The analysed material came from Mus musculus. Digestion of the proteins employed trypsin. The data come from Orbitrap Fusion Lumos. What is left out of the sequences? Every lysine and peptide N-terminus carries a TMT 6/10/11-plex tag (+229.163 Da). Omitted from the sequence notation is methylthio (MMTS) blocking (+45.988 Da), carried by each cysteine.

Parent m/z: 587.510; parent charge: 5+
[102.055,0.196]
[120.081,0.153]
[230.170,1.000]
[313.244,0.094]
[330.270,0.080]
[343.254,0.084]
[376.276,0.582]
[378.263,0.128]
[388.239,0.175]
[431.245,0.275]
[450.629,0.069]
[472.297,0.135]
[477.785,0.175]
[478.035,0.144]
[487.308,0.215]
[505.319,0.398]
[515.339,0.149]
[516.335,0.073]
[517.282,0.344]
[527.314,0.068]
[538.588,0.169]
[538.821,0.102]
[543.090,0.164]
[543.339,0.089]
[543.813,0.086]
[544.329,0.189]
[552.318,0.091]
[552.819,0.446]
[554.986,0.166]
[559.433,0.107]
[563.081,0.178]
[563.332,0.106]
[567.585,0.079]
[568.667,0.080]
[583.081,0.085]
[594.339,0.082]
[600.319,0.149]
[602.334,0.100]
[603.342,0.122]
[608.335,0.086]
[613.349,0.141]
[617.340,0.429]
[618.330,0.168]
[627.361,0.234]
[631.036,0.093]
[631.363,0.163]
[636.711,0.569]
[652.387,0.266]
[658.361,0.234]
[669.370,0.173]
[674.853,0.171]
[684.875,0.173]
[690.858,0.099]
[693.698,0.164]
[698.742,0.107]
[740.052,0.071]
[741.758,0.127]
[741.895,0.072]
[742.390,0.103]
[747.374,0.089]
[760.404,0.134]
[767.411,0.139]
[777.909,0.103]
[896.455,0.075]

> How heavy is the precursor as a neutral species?
The value is 2932.514 Da, the product of (m/z − 1.00728) and 5.

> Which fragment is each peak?
102.055,imm E
120.081,imm F
230.170,whole tag
376.276,y1
388.239,b2
487.308,y2-18
505.319,y2
517.282,b3
543.813,b6-18^2
552.819,b6^2
600.319,b4-18
602.334,internal KED
608.335,b7-18^2
617.340,b7^2
618.330,b4
627.361,y6^2
652.387,y3
747.374,b5
767.411,y4
896.455,y5

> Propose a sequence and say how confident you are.
SAETEKEMANMKEDFEK [90%]